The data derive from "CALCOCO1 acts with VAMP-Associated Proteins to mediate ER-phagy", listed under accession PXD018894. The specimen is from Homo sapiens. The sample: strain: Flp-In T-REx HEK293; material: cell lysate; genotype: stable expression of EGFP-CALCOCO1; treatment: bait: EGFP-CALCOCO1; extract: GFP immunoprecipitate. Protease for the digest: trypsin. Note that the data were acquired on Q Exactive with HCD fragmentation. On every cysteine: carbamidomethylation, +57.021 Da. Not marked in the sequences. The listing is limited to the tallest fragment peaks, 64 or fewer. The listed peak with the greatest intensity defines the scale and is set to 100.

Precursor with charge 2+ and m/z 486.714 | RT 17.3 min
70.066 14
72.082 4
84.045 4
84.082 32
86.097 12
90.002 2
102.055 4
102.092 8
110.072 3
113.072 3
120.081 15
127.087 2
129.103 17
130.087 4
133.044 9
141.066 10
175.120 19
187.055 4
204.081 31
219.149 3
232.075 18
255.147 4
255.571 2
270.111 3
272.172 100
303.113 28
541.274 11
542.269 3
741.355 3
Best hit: CAAEPGDPR (0.99)
Molecular formula: C38H61N13O15S; Cleavages seen: 5 of 8; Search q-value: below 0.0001; Protein: Beta-1,3-galactosyltransferase 6 (B3GALT6, Q96L58); Organism: Homo sapiens; Measured neutral mass: 971.413 Da; Order not shown by the fragments: C1-A2, P5-D7
What each peak is: 70.066 is immonium P, 84.045 is immonium E-H2O, 102.055 is immonium E, 133.044 is a_1, 175.120 is y_1, 204.081 is a_2, 232.075 is b_2, 255.147 is y_2-NH3, 270.111 is PGD internal, 272.172 is y_2, 303.113 is b_3, 541.274 is y_5, 741.355 is y_7